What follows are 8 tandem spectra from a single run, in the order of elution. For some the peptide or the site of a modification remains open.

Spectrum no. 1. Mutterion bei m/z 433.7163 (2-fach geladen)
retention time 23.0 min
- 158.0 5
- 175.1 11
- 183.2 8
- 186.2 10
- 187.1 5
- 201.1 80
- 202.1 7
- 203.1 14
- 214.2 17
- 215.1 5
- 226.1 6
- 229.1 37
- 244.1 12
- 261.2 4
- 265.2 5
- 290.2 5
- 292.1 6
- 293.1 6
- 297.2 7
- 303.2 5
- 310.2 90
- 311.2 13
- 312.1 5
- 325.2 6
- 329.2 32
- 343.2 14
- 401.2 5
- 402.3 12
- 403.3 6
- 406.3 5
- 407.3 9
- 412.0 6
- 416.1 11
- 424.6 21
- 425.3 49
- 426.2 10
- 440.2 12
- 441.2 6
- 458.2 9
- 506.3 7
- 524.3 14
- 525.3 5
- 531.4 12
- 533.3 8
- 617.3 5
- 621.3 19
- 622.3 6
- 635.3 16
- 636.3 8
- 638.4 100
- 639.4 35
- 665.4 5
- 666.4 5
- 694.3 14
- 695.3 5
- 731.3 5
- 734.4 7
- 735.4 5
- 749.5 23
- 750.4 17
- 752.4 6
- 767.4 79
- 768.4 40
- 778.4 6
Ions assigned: 310.2: y2+ +YK, 524.3: y4+ +VD, 638.4: y5+ +N, 767.4: y6+ +E, 229.1: b2+ +VE, 343.2: b3+ +N, 407.3: y3-H2O+, 506.3: y4-H2O+, 621.3: y5-NH3+, 325.2: b3-H2O+, 201.1: a2+, 424.6: precursor-H2O++, 525.3: y4+ isotope, 622.3: y5-NH3+ isotope, 639.4: y5+ isotope, 768.4: y6+ isotope
Interpretation: VENVDYK 90%
Theoretical neutral mass: 865.4181 Da

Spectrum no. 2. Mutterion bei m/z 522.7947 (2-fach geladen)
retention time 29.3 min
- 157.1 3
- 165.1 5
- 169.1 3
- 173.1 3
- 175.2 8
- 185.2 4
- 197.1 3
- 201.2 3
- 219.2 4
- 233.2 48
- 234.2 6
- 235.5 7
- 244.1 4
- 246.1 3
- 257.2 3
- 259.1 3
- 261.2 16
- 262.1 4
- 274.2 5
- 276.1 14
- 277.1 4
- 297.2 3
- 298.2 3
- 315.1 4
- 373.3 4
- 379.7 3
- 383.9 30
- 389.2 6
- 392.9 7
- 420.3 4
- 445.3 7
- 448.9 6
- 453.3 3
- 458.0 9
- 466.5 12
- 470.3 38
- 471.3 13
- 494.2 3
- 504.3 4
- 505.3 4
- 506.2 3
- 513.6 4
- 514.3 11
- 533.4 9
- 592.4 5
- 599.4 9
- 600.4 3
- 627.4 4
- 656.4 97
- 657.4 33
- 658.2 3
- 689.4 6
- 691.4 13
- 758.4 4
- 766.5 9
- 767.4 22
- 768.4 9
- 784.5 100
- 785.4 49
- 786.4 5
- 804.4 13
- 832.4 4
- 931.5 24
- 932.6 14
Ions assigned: 175.2: y1+ +R, 274.2: y2+ +V, 373.3: y3+ +V, 470.3: y4+ +P, 599.4: y5+ +E, 656.4: y6+ +G, 784.5: y7+ +Q, 931.5: y8+ +F, 466.5: y8++, 261.2: b2+ +IF, 389.2: b3+ +Q, 157.1: y1-H2O+, 257.2: y2-NH3+, 453.3: y4-NH3+, 766.5: y7-H2O+, 767.4: y7-NH3+, 383.9: y7-H2O++, 233.2: a2+, 471.3: y4+ isotope, 600.4: y5+ isotope, 657.4: y6+ isotope, 768.4: y7-NH3+ isotope, 785.4: y7+ isotope, 932.6: y8+ isotope
Interpretation: IFQGEPVVR 99%
Theoretical neutral mass: 1043.5764 Da

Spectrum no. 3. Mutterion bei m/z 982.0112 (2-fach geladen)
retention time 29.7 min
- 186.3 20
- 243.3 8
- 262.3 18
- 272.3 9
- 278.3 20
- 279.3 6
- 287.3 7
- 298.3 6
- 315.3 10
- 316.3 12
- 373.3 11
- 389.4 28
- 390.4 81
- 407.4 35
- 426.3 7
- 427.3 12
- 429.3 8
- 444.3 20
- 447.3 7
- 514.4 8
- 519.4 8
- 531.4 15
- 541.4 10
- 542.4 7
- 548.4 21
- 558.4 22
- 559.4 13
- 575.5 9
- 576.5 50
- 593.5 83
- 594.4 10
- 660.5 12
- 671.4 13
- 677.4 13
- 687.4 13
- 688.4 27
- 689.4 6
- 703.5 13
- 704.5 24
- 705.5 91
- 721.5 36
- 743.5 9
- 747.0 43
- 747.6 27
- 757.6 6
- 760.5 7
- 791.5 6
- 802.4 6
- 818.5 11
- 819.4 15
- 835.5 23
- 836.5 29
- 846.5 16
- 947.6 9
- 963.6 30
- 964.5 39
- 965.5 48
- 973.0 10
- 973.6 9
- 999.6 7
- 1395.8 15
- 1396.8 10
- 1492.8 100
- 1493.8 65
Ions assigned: none made
Interpretation: not identified

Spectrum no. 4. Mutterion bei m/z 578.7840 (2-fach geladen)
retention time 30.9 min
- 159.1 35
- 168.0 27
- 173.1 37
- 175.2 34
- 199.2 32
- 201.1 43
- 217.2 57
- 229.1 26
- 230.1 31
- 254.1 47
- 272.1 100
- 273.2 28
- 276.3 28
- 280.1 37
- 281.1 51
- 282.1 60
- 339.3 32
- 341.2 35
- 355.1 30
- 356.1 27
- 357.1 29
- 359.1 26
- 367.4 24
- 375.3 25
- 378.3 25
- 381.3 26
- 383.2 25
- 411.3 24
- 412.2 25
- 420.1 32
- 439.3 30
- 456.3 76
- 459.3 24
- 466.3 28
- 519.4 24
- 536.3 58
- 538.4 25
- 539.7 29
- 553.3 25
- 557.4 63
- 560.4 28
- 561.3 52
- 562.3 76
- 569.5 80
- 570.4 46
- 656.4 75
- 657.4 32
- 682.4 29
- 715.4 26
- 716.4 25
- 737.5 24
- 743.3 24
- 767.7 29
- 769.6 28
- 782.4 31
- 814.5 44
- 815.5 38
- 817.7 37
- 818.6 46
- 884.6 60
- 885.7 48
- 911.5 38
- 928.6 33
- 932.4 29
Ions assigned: none made
Interpretation: not identified

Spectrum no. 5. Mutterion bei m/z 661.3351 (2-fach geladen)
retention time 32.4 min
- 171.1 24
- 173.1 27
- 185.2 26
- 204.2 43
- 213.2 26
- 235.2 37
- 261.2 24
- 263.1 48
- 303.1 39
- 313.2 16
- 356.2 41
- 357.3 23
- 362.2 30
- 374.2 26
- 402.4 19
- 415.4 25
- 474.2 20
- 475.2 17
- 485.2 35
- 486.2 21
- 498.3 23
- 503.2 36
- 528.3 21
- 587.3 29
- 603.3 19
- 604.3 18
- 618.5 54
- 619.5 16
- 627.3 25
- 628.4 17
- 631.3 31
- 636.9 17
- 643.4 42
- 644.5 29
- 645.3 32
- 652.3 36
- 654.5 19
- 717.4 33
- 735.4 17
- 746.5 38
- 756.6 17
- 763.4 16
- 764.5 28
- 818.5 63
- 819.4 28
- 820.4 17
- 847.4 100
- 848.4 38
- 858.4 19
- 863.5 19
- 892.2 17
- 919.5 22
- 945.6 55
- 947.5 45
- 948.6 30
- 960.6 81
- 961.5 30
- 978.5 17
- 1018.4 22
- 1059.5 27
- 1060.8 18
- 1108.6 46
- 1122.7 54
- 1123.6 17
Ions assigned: 261.2: y2+ +NK, 374.2: y3+ +I, 631.3: y5+ +EQ, 746.5: y6+ +D, 847.4: y7+ +T, 960.6: y8+ +L, 1059.5: y9+ +V, 263.1: b2+ +FD, 362.2: b3+ +V, 356.2: y3-H2O+, 235.2: a2+, 652.3: precursor-H2O++, 848.4: y7+ isotope, 961.5: y8+ isotope
Interpretation: FDVLTDEQINK 98%
Theoretical neutral mass: 1320.6561 Da

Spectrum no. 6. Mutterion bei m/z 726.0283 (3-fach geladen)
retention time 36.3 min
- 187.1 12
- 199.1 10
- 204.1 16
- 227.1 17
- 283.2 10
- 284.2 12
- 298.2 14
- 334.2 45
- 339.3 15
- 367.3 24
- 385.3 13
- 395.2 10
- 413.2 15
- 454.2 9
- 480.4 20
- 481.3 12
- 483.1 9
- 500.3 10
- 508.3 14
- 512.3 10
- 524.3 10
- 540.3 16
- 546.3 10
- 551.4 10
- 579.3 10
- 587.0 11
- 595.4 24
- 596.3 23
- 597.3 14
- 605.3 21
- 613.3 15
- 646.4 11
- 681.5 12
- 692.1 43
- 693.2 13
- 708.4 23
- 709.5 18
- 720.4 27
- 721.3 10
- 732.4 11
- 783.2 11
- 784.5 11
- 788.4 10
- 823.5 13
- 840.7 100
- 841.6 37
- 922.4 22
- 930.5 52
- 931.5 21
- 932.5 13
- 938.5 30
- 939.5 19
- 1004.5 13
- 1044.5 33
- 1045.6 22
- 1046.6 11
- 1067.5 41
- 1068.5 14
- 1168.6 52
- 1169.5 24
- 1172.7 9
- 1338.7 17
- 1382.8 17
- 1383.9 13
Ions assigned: 605.3: y5+, 720.4: y6+ +D, 930.5: y8+ +PI, 1044.5: y9+ +N, 1172.7: y10+ +K, 587.0: y10++, 1382.8: y12+ +PL, 692.1: y12++, 840.7: y15++ +PEA, 187.1: b2+ +AD, 334.2: b3+ +F, 1004.5: b9+, 721.3: y6+ isotope, 931.5: y8+ isotope, 1045.6: y9+ isotope, 1383.9: y12+ isotope
Interpretation: ADFYPEAPLKNPIDEAMVR 95%
Theoretical neutral mass: 2175.0670 Da

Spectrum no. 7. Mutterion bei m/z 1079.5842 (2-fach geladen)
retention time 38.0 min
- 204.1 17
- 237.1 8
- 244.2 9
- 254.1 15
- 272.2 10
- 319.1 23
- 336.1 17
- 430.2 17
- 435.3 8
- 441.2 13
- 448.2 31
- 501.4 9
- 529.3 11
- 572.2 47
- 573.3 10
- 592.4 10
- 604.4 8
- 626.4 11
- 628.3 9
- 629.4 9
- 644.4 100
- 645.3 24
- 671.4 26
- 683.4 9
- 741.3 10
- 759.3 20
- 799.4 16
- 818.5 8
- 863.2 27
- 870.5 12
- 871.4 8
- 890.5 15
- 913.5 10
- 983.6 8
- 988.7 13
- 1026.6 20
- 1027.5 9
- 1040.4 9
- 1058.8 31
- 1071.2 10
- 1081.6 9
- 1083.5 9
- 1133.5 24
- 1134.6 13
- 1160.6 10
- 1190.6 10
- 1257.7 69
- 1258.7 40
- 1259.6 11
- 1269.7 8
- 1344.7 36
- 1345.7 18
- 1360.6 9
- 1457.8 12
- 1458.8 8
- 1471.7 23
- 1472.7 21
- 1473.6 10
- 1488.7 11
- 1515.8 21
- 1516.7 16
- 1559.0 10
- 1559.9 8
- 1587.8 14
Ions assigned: 604.4: y6+, 818.5: y8+ +TI, 988.7: y10+ +GL, 1160.6: y12+ +GD, 1257.7: y13+ +P, 629.4: y13++, 1344.7: y14+ +S, 1457.8: y15+ +L, 1559.0: y16+ +T, 272.2: b3+ +ASI, 913.5: y9-H2O+, 254.1: b3-H2O+, 683.4: b7-H2O+, 244.2: a3+, 572.2: a6+ or y12-H2O++, 1258.7: y13+ isotope, 1345.7: y14+ isotope, 1458.8: y15+ isotope, 1559.9: y16+ isotope
Interpretation: ASIISQTLSPGDGLTITDAVAK 90%
Theoretical neutral mass: 2157.1529 Da

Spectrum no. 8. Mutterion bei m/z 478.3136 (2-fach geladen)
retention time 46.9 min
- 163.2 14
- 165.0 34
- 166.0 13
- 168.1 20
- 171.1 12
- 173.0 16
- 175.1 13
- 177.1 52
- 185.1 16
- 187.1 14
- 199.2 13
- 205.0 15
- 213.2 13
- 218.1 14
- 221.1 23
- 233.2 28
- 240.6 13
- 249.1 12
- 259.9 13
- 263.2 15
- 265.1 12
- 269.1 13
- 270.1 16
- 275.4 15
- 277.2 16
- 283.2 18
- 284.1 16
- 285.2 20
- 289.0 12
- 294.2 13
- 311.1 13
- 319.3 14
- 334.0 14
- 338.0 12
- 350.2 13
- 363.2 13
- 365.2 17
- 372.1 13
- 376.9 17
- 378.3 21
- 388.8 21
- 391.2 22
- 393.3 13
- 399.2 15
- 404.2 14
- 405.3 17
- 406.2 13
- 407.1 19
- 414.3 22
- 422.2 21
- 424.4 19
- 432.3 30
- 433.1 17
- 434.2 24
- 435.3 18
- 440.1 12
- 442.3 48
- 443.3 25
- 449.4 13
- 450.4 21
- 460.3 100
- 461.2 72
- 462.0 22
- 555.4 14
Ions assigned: none made
Interpretation: none found

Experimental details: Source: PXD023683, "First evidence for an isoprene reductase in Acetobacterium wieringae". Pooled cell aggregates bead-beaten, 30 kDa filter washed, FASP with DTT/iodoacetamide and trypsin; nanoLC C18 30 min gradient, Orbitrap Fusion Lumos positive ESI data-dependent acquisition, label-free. Digested with trypsin. Tandem mass spectra were obtained on Orbitrap Fusion Lumos by means of HCD fragmentation. MS2 resolution: low (0.5 m/z tolerance).